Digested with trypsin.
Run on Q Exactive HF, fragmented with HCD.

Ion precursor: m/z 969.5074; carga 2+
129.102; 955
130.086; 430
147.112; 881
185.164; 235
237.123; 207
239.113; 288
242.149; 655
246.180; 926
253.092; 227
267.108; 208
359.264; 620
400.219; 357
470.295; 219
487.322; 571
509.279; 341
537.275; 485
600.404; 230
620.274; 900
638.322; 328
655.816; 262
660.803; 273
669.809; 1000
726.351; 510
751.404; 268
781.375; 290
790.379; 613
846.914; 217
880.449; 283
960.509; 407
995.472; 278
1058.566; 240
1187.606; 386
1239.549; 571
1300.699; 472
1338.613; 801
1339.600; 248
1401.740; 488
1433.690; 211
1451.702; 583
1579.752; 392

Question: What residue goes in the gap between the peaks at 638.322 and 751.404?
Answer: The spacing of 113.082 matches leucine or isoleucine (L/I), whose residue mass is 113.084.

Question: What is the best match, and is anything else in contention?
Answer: VGKDHTLEDEDVIQIVK (0.99)

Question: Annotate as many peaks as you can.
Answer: y1 147.112 | y2 246.180 | y3 359.264 | y4 487.322 | y5 600.404 | y9 1058.566 | y10 1187.606 | y11 1300.699 | y12 1401.740 | b4 400.219 | b5 537.275 | b6 638.322 | b7 751.404 | b8 880.449 | b9 995.472 | b11 1239.549 | b11++ 620.274 | b12 1338.613 | b12++ 669.809 | b13 1451.702 | b13++ 726.351 | b14 1579.752 | b14++ 790.379 | b15++ 846.914 | y1-NH3 130.086 | y4-NH3 470.295 | b12-H2O++ 660.803 | b13-H2O 1433.690 | b14-H2O++ 781.375 | a2 129.102 | a5 509.279 | parent-H2O++ 960.509 | internal HT 239.113 | internal IQ 242.149 | internal DH 253.092